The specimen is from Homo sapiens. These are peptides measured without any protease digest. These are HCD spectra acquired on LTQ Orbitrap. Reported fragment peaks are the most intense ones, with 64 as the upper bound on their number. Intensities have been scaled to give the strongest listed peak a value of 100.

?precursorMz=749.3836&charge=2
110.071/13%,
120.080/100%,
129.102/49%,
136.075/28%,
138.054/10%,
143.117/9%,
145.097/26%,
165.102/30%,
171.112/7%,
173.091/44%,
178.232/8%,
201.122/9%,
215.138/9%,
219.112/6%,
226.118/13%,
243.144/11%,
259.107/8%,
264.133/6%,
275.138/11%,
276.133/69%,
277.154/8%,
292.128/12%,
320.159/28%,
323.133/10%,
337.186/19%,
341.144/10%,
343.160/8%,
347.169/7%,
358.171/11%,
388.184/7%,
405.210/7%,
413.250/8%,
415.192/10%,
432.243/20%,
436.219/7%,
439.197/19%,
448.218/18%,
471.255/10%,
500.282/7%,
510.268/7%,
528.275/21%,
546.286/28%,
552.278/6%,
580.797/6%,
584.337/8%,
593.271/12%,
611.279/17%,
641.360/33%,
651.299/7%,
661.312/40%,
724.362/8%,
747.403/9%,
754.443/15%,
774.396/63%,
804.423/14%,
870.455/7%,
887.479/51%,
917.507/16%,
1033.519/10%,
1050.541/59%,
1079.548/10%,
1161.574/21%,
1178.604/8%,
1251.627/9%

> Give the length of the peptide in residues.
Length: 13 residues.

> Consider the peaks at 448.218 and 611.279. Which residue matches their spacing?
For a gap of 163.061, the match is tyrosine (Y), with residue mass 163.063.

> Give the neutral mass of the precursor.
1496.753 Da, where the mass equals 2 times (m/z − 1.00728).

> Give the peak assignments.
immonium F at 120.080, immonium Y at 136.075, internal GI-CO at 143.117, a2+ at 145.097, internal GI at 171.112, b2+ at 173.091, internal AF at 219.112, internal NK at 243.144, internal QY-CO at 264.133, internal FQ at 276.133, internal YI at 277.154, internal QY at 292.128, b3+ at 320.159, internal IDN at 343.160, internal AFQ at 347.169, internal DNK at 358.171, internal QYI at 405.210, internal NKGI at 413.250, internal DNKG at 415.192, y4+ at 432.243, internal FQY at 439.197, b4+ at 448.218, internal IDNK at 471.255, y5-H2O+ at 528.275, y5+ at 546.286, internal FQYI at 552.278, y10-H2O++ at 580.797, b5-H2O+ at 593.271, b5+ at 611.279, y6+ at 661.312, b6+ at 724.362, y7+ at 774.396, y8-NH3+ at 870.455, y8+ at 887.479, y9-NH3+ at 1033.519, y9+ at 1050.541, y10-NH3+ at 1161.574, y10+ at 1178.604, b11+ at 1251.627

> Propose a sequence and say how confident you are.
TAFQYIIDNKGID 0.99

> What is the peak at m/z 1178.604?
The ion observed at m/z 1178.604 is y10+. It represents the last 10 residues (QYIIDNKGID), charge 1+.

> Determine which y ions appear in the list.
y4, y5, y6, y7, y8, y9 and y10.